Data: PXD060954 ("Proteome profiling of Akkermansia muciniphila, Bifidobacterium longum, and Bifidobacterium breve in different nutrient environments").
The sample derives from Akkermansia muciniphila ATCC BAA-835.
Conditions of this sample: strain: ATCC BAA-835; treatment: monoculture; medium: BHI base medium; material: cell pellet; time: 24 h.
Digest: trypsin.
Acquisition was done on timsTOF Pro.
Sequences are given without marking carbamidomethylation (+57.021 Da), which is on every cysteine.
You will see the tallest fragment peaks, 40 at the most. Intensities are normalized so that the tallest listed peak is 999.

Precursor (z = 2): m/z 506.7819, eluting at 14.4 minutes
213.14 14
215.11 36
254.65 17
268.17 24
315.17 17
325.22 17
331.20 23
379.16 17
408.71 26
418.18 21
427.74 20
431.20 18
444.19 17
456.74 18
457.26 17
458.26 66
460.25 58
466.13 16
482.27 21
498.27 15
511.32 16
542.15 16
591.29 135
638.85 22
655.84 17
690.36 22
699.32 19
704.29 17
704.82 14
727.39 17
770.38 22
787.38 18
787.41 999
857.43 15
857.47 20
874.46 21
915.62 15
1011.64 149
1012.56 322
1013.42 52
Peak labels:
- 460.25: y4
- 591.29: y5
- 690.36: y6
- 787.41: y7
- 458.26: y8^2+
- 215.11: y2-NH3
- 770.38: y7-NH3
- 498.27: p-NH3^2+
- 1012.56: p
- 325.22: internal KPV
Top hit: PKPVMDIGR (confidence 99%)
Molecular formula: C44H77N13O12S | Calculated monoisotopic mass: 1011.5535 Da | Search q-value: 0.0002 | Organism: Akkermansia muciniphila | Precursor neutral mass: 1011.549 Da | Termini: one end was not made by the enzyme